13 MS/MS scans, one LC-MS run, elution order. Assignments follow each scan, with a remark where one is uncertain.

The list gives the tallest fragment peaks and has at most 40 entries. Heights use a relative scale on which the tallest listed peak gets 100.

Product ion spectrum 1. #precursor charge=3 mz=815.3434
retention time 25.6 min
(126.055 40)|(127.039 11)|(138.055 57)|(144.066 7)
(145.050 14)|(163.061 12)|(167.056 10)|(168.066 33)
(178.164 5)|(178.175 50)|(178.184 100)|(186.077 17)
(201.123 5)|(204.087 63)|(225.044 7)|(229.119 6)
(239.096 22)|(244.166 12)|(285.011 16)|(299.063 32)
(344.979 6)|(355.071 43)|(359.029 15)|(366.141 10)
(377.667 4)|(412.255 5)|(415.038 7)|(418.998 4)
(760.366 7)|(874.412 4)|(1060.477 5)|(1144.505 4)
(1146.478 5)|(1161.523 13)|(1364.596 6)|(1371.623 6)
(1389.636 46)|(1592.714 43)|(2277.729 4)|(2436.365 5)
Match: VETGEN(HexNAc2Hex4)C(cam)TSPAPK
Certainty: 0.90
Not ruled out: nothing close
Mods: an N-glycan of composition HexNAc2Hex4 on N6 and carbamidomethylation on C7
Error: +5.8 ppm
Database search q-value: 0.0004
Fragment annotation: ox HexNAc = 204.09; ox HexNAc fragment = 138.06; Y0 = 1389.64; Y1 = 1592.71; ox HexNAc-2H2O = 168.07; ox HexNAc-H2O = 186.08; y11 = 1161.52; y2 = 244.17; ox HexHexNAc = 366.14; y7 = 760.37; ox HexNAc fragment = 144.07; b2 = 229.12; y4 = 412.26; a2 = 201.12; b11 = 1146.48; y10 = 1060.48; y11-NH3 = 1144.51; y8 = 874.41

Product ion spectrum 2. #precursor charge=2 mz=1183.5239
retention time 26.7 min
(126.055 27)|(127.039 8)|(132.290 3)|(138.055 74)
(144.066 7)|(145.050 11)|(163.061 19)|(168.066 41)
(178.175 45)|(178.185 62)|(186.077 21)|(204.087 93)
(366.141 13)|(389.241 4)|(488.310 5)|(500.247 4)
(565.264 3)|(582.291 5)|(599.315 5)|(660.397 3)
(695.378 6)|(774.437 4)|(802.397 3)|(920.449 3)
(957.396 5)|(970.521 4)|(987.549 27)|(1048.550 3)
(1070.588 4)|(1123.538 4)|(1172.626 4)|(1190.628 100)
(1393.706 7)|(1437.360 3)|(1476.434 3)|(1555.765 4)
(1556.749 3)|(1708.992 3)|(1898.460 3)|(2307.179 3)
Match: VNNTAVIEK plus an N-glycan near 1378 Da; its composition is open
Certainty: 0.90
Not ruled out: nothing close
Fragment annotation: Y1 = 1190.63; ox HexNAc = 204.09; ox HexNAc fragment = 138.06; ox HexNAc-2H2O = 168.07; Y0 = 987.55; ox HexNAc-H2O = 186.08; ox HexHexNAc = 366.14; ox HexNAc fragment = 144.07; Y2 = 1393.71; b7-NH3 = 695.38; b6-NH3 = 582.29; y4 = 488.31; b6 = 599.32; y7 = 774.44; b5 = 500.25; Y3 = 1555.77; y3 = 389.24; y6 = 660.40

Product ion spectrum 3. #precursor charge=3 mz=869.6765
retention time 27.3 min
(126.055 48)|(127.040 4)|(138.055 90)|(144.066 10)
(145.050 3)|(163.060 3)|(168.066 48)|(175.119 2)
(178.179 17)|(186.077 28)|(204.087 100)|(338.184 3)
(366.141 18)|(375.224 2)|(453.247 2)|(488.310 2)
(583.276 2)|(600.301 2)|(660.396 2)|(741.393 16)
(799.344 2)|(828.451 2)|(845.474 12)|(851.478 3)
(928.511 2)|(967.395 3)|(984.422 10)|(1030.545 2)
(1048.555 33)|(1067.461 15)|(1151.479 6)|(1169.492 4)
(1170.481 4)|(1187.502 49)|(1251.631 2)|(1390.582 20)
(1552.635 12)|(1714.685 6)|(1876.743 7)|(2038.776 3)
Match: N(HexNAc4Hex5)ASNMEYR
Certainty: 0.90
Not ruled out: nothing close
Mods: an N-glycan of composition HexNAc4Hex5 on N1
Error: +5.0 ppm
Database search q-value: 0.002
Fragment annotation: ox HexNAc = 204.09; ox HexNAc fragment = 138.06; Y1 = 1187.50; ox HexNAc-2H2O = 168.07; ox HexNAc-H2O = 186.08; Y2 = 1390.58; ox HexHexNAc = 366.14; Y3 = 1552.64; Y0 = 984.42; ox HexNAc fragment = 144.07; Y5 = 1876.74; Y4 = 1714.69; y2 = 338.18; y6 = 799.34; y1 = 175.12

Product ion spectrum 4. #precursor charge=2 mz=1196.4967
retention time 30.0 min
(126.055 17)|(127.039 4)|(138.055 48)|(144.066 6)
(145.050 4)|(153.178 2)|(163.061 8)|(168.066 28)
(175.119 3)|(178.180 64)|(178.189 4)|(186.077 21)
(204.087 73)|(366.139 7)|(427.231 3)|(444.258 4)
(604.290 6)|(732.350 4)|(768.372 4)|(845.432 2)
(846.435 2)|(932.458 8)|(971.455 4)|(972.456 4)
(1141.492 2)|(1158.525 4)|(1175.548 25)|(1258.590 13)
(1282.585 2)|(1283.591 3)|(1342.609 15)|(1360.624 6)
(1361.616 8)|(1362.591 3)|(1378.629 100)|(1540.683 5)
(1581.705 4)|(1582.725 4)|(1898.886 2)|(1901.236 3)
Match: N(HexNAc2Hex5)ESLQC(cam)PTAR
Certainty: 0.90
Not ruled out: nothing close
Mods: an N-glycan of composition HexNAc2Hex5 on N1 and carbamidomethylation on C6
Error: +6.6 ppm
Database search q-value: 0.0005
Fragment annotation: Y1 = 1378.63; ox HexNAc = 204.09; ox HexNAc fragment = 138.06; ox HexNAc-2H2O = 168.07; Y0 = 1175.55; ox HexNAc-H2O = 186.08; y8 = 932.46; ox HexHexNAc = 366.14; y5 = 604.29; ox HexNAc fragment = 144.07; y4 = 444.26; y6 = 732.35; Y2 = 1581.71; y1 = 175.12; y4-NH3 = 427.23; y7 13C = 846.44; y7 = 845.43

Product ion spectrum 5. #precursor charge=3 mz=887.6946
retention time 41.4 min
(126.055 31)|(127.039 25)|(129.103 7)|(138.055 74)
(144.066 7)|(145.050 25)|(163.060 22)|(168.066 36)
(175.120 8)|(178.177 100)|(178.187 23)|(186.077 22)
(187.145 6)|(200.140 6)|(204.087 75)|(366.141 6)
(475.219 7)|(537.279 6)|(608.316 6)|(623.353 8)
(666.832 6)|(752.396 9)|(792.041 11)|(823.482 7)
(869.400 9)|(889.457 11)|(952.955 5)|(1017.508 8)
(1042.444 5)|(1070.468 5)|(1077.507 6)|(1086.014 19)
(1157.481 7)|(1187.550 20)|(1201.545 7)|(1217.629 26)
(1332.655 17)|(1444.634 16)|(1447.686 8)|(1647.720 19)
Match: TC(cam)LSN(HexNAc2Hex5)C(cam)TASQFR
Certainty: 0.90
Not ruled out: nothing close
Mods: carbamidomethylation on C2, an N-glycan of composition HexNAc2Hex5 on N5 and carbamidomethylation on C6
Error: +5.9 ppm
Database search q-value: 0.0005
Fragment annotation: ox HexNAc = 204.09; ox HexNAc fragment = 138.06; ox HexNAc-2H2O = 168.07; ox HexNAc-H2O = 186.08; Y1 = 1647.72; Y0 = 1444.63; y7 = 869.40; y1 = 175.12; ox HexNAc fragment = 144.07; ox HexHexNAc = 366.14; y4 = 537.28; y5 = 608.32; y9 = 1070.47

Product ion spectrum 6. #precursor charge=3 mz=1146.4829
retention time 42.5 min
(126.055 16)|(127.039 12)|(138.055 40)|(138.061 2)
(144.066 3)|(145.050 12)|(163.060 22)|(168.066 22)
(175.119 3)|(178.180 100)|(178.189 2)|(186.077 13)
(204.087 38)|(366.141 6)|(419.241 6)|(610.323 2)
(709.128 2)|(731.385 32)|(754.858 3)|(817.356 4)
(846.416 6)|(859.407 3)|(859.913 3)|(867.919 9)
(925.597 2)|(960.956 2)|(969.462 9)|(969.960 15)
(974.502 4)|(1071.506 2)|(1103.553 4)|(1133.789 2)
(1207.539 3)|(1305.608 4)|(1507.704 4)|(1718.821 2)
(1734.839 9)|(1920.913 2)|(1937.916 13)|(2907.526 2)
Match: IN(HexNAc2Hex8)TTSDEKDPTNPFR
Certainty: 0.90
Not ruled out: nothing close
Mods: an N-glycan of composition HexNAc2Hex8 on N2
Error: +6.8 ppm
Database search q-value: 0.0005
Fragment annotation: ox HexNAc fragment = 138.06; ox HexNAc = 204.09; y6 = 731.39; ox HexNAc-2H2O = 168.07; Y1^2 13C = 969.96; Y1 = 1937.92; ox HexNAc-H2O = 186.08; Y0^2 = 867.92; Y1^2 = 969.46; Y0 = 1734.84; y3 = 419.24; y7 = 846.42; ox HexHexNAc = 366.14; y8 = 974.50; y9 = 1103.55; y13 = 1507.70; y11 = 1305.61; y1 = 175.12; ox HexNAc fragment = 144.07

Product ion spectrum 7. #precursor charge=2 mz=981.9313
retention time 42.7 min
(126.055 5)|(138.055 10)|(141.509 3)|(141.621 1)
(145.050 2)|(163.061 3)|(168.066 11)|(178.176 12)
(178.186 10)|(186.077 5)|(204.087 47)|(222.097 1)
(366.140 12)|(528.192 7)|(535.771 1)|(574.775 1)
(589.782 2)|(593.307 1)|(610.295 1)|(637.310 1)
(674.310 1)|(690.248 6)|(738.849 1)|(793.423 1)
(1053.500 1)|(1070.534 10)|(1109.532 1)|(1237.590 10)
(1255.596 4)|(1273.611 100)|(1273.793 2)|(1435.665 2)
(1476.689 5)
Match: N(HexNAc2Hex3)YTVVMSTR
Certainty: 0.90
Not ruled out: nothing close
Mods: an N-glycan of composition HexNAc2Hex3 on N1
Error: +4.2 ppm
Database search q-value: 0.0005
Fragment annotation: Y1 = 1273.61; ox HexNAc = 204.09; ox HexHexNAc = 366.14; ox HexNAc-2H2O = 168.07; ox HexNAc fragment = 138.06; Y0 = 1070.53; ox Hex2HexNAc = 528.19; ox HexNAc-H2O = 186.08; Y2 = 1476.69; Y2^2 = 738.85; Y1^2 = 637.31; y7 = 793.42; Y0^2 = 535.77; y5 = 593.31

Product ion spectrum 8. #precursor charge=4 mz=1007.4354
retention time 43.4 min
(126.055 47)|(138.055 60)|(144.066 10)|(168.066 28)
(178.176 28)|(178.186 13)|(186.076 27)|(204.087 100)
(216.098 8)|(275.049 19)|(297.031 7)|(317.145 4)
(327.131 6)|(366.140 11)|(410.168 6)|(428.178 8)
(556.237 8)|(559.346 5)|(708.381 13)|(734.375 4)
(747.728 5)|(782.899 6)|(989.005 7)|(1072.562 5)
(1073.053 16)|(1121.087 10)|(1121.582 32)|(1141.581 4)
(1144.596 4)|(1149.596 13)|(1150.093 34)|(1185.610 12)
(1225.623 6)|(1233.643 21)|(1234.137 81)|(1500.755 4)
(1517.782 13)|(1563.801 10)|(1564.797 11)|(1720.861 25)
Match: not identified

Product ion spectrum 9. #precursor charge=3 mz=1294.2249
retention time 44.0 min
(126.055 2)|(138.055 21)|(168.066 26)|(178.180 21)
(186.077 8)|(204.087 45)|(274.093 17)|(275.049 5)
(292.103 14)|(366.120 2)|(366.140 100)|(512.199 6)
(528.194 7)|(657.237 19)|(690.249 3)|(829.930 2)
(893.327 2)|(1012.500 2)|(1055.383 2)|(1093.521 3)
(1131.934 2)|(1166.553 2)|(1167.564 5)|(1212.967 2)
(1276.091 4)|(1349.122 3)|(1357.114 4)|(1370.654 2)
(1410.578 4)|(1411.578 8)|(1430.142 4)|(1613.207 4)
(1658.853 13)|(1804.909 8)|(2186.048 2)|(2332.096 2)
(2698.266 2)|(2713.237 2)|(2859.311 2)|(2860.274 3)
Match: unidentified

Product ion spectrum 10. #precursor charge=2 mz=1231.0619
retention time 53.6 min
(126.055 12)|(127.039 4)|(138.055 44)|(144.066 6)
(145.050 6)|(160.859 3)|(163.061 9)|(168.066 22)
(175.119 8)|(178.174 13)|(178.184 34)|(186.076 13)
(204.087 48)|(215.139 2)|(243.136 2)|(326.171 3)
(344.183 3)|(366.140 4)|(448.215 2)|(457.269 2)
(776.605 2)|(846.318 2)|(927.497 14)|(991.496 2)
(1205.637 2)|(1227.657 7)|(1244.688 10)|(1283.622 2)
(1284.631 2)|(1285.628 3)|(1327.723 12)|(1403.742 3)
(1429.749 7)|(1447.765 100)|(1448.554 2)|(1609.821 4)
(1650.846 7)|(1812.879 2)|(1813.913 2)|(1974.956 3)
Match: IETILLN(HexNAc2Hex5)GTDR
Certainty: 0.90
Not ruled out: nothing close
Mods: an N-glycan of composition HexNAc2Hex5 on N7
Error: +3.7 ppm
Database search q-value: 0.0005
Fragment annotation: Y1 = 1447.77; ox HexNAc = 204.09; ox HexNAc fragment = 138.06; ox HexNAc-2H2O = 168.07; ox HexNAc-H2O = 186.08; Y0 = 1244.69; y1 = 175.12; Y2 = 1650.85; ox HexNAc fragment = 144.07; ox HexHexNAc = 366.14; b3-H2O = 326.17; b3 = 344.18; Y4 = 1974.96; y4 = 448.22; a2 = 215.14; b2 = 243.14; b4 = 457.27

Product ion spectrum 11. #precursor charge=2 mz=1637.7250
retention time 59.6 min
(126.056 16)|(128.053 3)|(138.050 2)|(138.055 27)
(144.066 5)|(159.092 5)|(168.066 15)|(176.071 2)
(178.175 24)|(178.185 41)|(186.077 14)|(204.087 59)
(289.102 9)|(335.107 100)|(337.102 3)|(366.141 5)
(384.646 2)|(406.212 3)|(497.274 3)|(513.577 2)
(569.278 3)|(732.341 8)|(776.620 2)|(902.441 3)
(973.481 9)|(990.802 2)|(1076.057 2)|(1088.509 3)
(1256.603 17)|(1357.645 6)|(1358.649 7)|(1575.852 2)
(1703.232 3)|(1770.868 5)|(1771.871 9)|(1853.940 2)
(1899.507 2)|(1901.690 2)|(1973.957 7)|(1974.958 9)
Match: ISN(HexNAc5Hex3)VTPADAGIYYC(cam)VK with an M+2 precursor
Certainty: 0.90
Not ruled out: nothing close
Mods: an N-glycan of composition HexNAc5Hex3 on N3 and carbamidomethylation on C14
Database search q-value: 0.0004
Fragment annotation: ox HexNAc = 204.09; ox HexNAc fragment = 138.06; y11 = 1256.60; ox HexNAc-2H2O = 168.07; ox HexNAc-H2O = 186.08; Y1 13C = 1974.96; Y0 13C = 1771.87; y8 = 973.48; y5 = 732.34; y12 13C = 1358.65; Y1 = 1973.96; y12 = 1357.65; Y0 = 1770.87; ox HexNAc fragment = 144.07; ox HexHexNAc = 366.14; y3 = 406.21; y7 = 902.44; y4 = 569.28; y9 = 1088.51; b5-H2O = 497.27

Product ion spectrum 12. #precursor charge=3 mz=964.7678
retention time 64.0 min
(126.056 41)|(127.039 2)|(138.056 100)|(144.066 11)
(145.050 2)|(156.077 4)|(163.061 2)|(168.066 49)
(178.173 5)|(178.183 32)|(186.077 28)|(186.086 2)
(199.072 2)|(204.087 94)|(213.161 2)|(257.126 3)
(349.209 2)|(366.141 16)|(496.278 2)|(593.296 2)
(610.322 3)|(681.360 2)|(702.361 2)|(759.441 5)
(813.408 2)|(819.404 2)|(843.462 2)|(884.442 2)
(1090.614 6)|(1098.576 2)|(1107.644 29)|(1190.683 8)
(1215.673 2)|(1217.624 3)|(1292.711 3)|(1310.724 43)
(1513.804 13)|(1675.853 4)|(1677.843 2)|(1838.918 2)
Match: VLTLAN(HexNAc4Hex6)FTTK
Certainty: 0.90
Not ruled out: nothing close
Mods: an N-glycan of composition HexNAc4Hex6 on N6
Error: +4.7 ppm
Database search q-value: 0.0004
Fragment annotation: ox HexNAc fragment = 138.06; ox HexNAc = 204.09; ox HexNAc-2H2O = 168.07; Y1 = 1310.72; Y0 = 1107.64; ox HexNAc-H2O = 186.08; ox HexHexNAc = 366.14; Y2 = 1513.80; ox HexNAc fragment = 144.07; b7 = 759.44; Y3 = 1675.85; y5 = 610.32; y6 = 681.36; y4 = 496.28; y5-NH3 = 593.30; b8-NH3 = 843.46; y3 = 349.21; internal-AN = 186.09; b2 = 213.16

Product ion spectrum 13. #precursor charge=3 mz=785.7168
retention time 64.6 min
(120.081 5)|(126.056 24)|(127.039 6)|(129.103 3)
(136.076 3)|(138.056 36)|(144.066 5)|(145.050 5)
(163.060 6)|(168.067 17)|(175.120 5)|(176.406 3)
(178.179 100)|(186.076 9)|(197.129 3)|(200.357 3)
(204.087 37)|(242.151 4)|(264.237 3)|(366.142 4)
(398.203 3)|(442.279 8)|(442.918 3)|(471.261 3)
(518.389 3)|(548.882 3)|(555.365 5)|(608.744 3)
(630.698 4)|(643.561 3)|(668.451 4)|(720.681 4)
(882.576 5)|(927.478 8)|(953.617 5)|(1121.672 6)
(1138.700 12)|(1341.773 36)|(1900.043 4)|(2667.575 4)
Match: ANATLLLGPLR carrying about 1216 Da of N-glycan of unsettled composition
Certainty: 0.90
Not ruled out: nothing close
Fragment annotation: ox HexNAc = 204.09; ox HexNAc fragment = 138.06; Y1 = 1341.77; ox HexNAc-2H2O = 168.07; Y0 = 1138.70; ox HexNAc-H2O = 186.08; y4 = 442.28; y5 = 555.37; ox HexNAc fragment = 144.07; y8 = 882.58; y1 = 175.12; y9 = 953.62; ox HexHexNAc = 366.14; y6 = 668.45; b5 = 471.26

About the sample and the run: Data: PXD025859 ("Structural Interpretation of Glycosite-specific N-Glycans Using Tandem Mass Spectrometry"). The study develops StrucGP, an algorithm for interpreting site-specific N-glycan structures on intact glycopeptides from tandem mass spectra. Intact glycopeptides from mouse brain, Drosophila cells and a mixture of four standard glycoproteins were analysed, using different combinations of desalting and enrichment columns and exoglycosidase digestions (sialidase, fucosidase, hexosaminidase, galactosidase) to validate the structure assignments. The sample: organism: Mus musculus; material: brain; treatment: fucosidase. Protease for the digest: trypsin. Fragmentation was carried out by HCD, with Orbitrap Fusion Lumos as the instrument.